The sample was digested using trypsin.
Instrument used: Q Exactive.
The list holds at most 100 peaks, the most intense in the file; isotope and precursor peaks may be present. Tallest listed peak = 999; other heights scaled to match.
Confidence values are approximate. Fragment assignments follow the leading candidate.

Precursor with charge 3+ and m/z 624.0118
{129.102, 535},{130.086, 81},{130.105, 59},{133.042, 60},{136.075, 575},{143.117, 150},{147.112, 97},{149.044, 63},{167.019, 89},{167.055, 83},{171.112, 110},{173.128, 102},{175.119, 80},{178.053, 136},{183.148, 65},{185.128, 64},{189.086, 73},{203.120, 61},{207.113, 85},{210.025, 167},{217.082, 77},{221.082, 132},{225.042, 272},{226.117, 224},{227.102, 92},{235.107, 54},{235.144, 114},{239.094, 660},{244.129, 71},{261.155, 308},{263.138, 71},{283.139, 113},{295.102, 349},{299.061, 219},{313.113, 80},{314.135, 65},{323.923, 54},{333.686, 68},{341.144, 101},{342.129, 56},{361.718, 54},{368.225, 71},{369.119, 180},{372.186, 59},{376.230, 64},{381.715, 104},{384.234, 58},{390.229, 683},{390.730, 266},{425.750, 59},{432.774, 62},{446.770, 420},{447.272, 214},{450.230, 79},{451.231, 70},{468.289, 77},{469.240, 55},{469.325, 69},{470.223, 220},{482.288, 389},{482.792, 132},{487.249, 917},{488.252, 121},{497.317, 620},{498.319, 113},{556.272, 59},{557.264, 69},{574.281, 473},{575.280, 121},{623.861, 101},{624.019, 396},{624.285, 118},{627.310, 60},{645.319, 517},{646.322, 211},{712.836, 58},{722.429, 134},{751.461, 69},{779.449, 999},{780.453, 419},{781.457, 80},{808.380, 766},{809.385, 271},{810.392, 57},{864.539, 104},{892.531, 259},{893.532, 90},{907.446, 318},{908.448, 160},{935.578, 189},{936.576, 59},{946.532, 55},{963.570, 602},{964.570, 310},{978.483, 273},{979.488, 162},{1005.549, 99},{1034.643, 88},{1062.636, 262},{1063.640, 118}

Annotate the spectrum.
mz,ion
129.102,y1-H2O+
130.086,y1-NH3+
130.105,y1-H2O+ isotope
136.075,imm(Y)
143.117,internal GL-CO
147.112,y1+
171.112,internal GL
185.128,internal LA
207.113,internal YA-CO
226.117,internal PQ
227.102,internal PE
235.107,internal YA
235.144,internal VY-CO
244.129,y4++
261.155,y2+
263.138,internal VY
283.139,internal PQG
314.135,internal SPE
341.144,internal PEN
361.718,b6++
372.186,y3-H2O+
381.715,b7-NH3++
384.234,b3+
390.229,b7++
390.730,b7++ isotope
446.770,b8++
447.272,b8++ isotope
469.240,y4-H2O+
469.325,a4+
470.223,y4-NH3+
482.288,b9++
482.792,b9++ isotope
487.249,y4+
488.252,y4+ isotope
497.317,b4+
498.319,b4+ isotope
556.272,y5-H2O+
574.281,y5+
575.280,y5+ isotope
627.310,y6-H2O+
645.319,y6+
646.322,y6+ isotope
722.429,b6+
779.449,b7+
780.453,b7+ isotope
781.457,b7+ 2nd isotope
808.380,y7+
809.385,y7+ isotope
810.392,y7+ 2nd isotope
864.539,a8+
892.531,b8+
893.532,b8+ isotope
907.446,y8+
908.448,y8+ isotope
935.578,a9+
936.576,a9+ isotope
963.570,b9+
964.570,b9+ isotope
978.483,y9+
979.488,y9+ isotope
1034.643,a10+
1062.636,b10+
1063.640,b10+ isotope

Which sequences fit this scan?
NRLLPQGLAVYASPENK
Match confidence: very high

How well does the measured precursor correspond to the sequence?
theoretical_mz=624.0109; error=+1.5 ppm.

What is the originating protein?
Large ribosomal subunit protein bL9m (MRPL9, Q9BYD2, Homo sapiens), residues 121 to 137.

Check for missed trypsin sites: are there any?
1, on the C-terminal side of R2.

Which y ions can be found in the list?
y1, y2, y4, y5, y6, y7, y8 and y9.